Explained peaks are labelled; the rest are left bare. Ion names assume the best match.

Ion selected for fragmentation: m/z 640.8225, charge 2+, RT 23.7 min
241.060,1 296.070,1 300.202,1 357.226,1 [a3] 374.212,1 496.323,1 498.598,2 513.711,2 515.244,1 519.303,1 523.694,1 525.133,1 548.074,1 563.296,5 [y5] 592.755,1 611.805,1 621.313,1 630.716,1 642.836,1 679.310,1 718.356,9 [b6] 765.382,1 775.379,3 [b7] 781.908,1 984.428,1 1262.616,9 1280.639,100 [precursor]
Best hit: RVEAFDGPAYR
Chance of being right: 0.60
Lower-ranked matches: something else (0.40)
Precursor neutral mass: 1279.630 Da

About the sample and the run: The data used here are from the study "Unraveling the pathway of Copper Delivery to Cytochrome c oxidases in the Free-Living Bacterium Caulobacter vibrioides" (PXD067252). The specimen is from Caulobacter vibrioides NA1000. Recorded for this sample: strain: NA1000; material: whole cells. The digest was prepared with trypsin. MS/MS acquired on timsTOF Pro.